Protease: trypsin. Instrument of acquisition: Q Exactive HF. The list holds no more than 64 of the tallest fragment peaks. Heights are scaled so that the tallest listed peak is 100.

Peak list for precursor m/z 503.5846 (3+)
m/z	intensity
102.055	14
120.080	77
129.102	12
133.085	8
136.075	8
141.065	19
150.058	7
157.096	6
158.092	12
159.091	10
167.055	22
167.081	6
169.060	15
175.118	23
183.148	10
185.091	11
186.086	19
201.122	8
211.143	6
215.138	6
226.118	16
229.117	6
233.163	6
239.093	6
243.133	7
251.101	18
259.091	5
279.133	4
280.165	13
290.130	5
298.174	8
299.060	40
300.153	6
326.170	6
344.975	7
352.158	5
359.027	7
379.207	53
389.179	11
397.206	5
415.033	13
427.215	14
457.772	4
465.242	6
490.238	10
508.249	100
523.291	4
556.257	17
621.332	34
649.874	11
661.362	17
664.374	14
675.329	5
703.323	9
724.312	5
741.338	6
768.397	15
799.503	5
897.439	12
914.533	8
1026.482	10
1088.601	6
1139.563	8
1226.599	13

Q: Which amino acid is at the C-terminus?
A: Arginine, written R.

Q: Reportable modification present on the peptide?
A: No, none.

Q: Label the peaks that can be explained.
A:
y1 +R	175.118
y3 +GF	379.207
y4 +E	508.249
y5 +I	621.332
y6 +F	768.397
y7 +E	897.439
y8 +E	1026.482
y9 +L	1139.563
y10 +S	1226.599
b2 +AN	186.086
b7	741.338
y4-18	490.238
b2-17	169.060
b4-18	352.158
b5-18	465.242
b7-17	724.312
a2	158.092
internal PS-28	157.096
internal PS-18	167.081
internal PS	185.091
internal SL	201.122
internal LE-28	215.138
internal LE	243.133
internal EE	259.091
internal PSL-18	280.165
internal PSL	298.174
internal IEG	300.153
internal PSLE	427.215
internal PSLEE	556.257
internal PSLEEF	703.323
immonium E	102.055
immonium F	120.080

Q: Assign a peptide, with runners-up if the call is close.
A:
- ANPSLEEFIEGFR 0.99

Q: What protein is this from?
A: Myosin-2 essential light chain-like (LOC116297489, A0A6P8I212, Actinia tenebrosa), residues 77 to 89.

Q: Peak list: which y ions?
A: y1, y3, y4, y5, y6, y7, y8, y9 and y10.

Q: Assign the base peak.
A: The identity of the m/z 508.249 peak is y4: the last 4 residues (EGFR), charge 1+.